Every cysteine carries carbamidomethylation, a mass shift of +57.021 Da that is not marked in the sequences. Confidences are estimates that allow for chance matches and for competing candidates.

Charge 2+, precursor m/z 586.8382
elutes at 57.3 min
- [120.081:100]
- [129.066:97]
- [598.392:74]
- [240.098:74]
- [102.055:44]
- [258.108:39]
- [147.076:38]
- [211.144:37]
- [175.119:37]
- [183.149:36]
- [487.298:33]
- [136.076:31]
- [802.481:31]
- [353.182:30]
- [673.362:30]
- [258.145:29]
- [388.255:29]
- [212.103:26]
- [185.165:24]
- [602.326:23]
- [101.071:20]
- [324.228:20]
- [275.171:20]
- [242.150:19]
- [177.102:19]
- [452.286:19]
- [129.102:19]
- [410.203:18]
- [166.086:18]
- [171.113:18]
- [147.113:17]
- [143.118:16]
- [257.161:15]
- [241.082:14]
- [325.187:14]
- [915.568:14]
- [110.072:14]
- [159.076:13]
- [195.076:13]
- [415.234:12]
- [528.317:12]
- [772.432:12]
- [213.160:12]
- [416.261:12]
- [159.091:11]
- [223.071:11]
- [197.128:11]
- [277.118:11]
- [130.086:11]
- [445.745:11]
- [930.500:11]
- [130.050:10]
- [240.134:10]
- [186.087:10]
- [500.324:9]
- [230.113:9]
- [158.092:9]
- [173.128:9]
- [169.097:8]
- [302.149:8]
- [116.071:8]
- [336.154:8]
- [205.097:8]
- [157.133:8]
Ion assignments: 101.071 [immonium Q]; 102.055 [a1]; 120.081 [immonium F]; 129.102 [y1-H2O]; 130.086 [y1-NH3]; 147.113 [y1]; 230.113 [a2]; 240.098 [b2-H2O]; 241.082 [b2-NH3]; 257.161 [y2-H2O]; 258.108 [b2]; 258.145 [y2-NH3]; 275.171 [y2]; 302.149 [internal GFP]; 324.228 [internal PLL]; 353.182 [b3-H2O]; 388.255 [y3]; 410.203 [b4-H2O]; 415.234 [internal LGFP]; 452.286 [internal PLLQ]; 598.392 [y5]; 802.481 [y7]; 915.568 [y8]
Match: EQLGFPLLQK, 99%
Formula: C55H89N13O15 | Mass error: +1.5 ppm | Cleavages seen: 6 of 9 | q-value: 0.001
Another precursor seems to contribute: VIGQEEAVSAVADAIQR [z=3] - 175.119 [y1]; 213.160 [b2]; 416.261 [y3]; 487.298 [y4]; 602.326 [y5]; 673.362 [y6]; 772.432 [y7]; 930.500 [y9]

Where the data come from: This sample is of Synechococcus elongatus PCC 7942 = FACHB-805 origin. The sample: strain: PCC 7942; material: isolated thylakoid membranes; genotype: wild type; medium: BG11; treatment: growth light (40 µmol photons m-2 s-1); time: 14 days. Proteolysis was carried out with trypsin. The instrument used was Q Exactive.